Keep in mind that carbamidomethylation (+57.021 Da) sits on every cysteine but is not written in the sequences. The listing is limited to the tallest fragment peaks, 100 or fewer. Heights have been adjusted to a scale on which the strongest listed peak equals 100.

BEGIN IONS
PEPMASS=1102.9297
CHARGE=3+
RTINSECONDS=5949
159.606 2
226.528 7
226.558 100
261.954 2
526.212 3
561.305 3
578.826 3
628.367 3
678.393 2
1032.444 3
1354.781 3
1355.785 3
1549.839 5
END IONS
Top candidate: ILTISKEEIEVVIINPVTGLLASYDDYNGK
Probability correct: 60%
Other candidates: something else [40%]
Measured neutral mass: 3305.767 Da
Peak annotations: 1032.44 y9, 628.37 b11 2+, 1355.79 b12 iso1, 578.83 b10 2+, 1354.78 b12

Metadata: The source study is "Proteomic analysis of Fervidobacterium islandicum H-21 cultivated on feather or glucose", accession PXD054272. The sample under study is from Fervidobacterium islandicum. The sample: strain: H-21; genome: CP126499. Peptides were generated by digestion with trypsin. Acquisition was done on Orbitrap Exploris 480.